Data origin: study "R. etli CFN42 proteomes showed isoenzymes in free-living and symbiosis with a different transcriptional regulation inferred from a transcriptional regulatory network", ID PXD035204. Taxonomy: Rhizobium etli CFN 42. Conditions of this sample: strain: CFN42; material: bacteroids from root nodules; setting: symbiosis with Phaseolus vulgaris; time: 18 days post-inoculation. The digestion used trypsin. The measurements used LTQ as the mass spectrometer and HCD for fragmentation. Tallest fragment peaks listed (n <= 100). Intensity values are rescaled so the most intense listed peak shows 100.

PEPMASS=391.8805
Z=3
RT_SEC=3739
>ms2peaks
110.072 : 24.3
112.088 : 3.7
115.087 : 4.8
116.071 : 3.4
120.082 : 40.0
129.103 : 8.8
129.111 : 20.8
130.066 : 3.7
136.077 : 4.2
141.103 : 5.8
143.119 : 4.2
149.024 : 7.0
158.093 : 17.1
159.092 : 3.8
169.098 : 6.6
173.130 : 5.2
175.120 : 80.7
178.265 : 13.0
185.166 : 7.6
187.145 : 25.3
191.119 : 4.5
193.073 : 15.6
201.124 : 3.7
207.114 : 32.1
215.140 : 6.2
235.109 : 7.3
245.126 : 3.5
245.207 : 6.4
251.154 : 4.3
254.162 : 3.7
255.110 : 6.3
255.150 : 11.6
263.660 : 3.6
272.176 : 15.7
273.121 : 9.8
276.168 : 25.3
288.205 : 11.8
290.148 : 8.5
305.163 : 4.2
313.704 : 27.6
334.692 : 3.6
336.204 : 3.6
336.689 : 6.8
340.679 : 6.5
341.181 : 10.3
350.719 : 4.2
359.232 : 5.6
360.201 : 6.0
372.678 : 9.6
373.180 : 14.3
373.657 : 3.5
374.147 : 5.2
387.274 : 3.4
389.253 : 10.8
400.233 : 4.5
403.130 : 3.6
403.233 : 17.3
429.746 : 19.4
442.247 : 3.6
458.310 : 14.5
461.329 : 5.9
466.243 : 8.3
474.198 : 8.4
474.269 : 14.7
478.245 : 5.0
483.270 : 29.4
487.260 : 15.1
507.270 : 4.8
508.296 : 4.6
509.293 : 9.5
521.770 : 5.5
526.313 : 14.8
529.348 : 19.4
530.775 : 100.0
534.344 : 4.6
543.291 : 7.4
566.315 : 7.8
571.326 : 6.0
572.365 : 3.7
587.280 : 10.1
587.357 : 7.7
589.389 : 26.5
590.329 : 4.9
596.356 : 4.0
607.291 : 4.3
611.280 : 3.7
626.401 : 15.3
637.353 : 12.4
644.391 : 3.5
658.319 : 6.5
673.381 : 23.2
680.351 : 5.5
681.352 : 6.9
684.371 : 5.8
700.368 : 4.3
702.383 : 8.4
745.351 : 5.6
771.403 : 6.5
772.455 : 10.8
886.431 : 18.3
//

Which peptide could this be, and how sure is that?
LSDRDLALDR
Certainty: confident

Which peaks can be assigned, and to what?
{"112.088": "immonium R-NH3", "158.093": "y1-NH3", "173.130": "a2", "175.120": "y1", "201.124": "b2", "273.121": "y2-NH3", "290.148": "y2", "403.233": "y3", "429.746": "y7^2", "474.198": "int. SDRD", "474.269": "y4", "487.260": "y8^2", "521.770": "y9-H2O^2", "530.775": "y9^2", "587.280": "b5", "587.357": "y5", "684.371": "y6-H2O", "700.368": "b6", "702.383": "y6", "771.403": "b7"}

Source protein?
Glycine dehydrogenase (decarboxylating) (gcvP, Q2K813), residues 491 to 500.

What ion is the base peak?
The peak at m/z 530.775 belongs to y9^2, i.e. the last 9 residues (SDRDLALDR), charge 2+.